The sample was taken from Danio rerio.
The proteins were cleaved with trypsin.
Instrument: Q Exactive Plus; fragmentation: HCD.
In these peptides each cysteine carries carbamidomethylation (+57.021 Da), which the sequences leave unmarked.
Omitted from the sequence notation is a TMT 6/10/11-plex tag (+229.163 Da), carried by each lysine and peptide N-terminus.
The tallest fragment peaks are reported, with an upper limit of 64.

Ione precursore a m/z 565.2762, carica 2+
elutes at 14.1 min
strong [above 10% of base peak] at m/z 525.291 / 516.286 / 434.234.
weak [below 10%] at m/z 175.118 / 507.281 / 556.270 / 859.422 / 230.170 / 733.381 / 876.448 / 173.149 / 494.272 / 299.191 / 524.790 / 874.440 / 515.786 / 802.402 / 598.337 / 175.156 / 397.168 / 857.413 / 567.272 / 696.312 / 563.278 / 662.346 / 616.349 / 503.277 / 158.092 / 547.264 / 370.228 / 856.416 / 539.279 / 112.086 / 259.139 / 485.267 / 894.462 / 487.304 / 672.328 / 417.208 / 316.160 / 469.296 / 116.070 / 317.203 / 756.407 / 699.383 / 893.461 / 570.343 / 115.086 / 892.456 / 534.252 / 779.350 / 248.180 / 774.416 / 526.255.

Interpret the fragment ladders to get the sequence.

Precursor at m/z 565.2762 and 2+, hence neutral mass 1128.538 Da.

y series | from C-terminus | start H2O + H+ (19.018):
y1 175.118: +156.100 = R
y 434.234: +259.116 = tentatively C(+57.02) + V, or M + Q, order unknown
y 563.278: +129.044 = E
y 662.346: +99.068 = V
y 733.381: +71.035 = A
What remains between the final y ion and the whole peptide (MH+)? 396.16 = S(+79.97) with the terminal +229.16

b series read N-terminus first; origin at a proton (1.007):
b1 397.168: +396.161 = S(+79.97) with the terminal +229.16
b3 567.272: +170.104 = tentatively A + V, or G + L/I, order unknown
b4 696.312: +129.040 = E

From these steps alone: S[Phospho]AVE{259.116}R.

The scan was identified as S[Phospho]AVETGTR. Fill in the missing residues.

- TGT: calculated 259.117, observed 259.116
Calculated mass 1128.538 Da; observed 1128.538 Da.

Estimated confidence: 99%
Annotated peaks: 112.09 [immonium R-NH3], 158.09 [y1-NH3+], 175.12 [y1+], 230.17 [intact tag], 259.14 [y2-NH3+], 316.16 [y3-NH3+], 370.23 [b2-H3PO4+], 397.17 [b1+], 417.21 [y4-NH3+], 434.23 [y4+], 469.30 [b3-H3PO4+], 516.29 [precursor-H3PO4++], 539.28 [a3+], 556.27 [precursor-H2O++], 563.28 [y5+], 567.27 [b3+], 598.34 [b4-H3PO4+], 662.35 [y6+], 696.31 [b4+], 699.38 [b5-H3PO4+], 733.38 [y7+], 756.41 [b6-H3PO4+], 779.35 [b5-H2O+]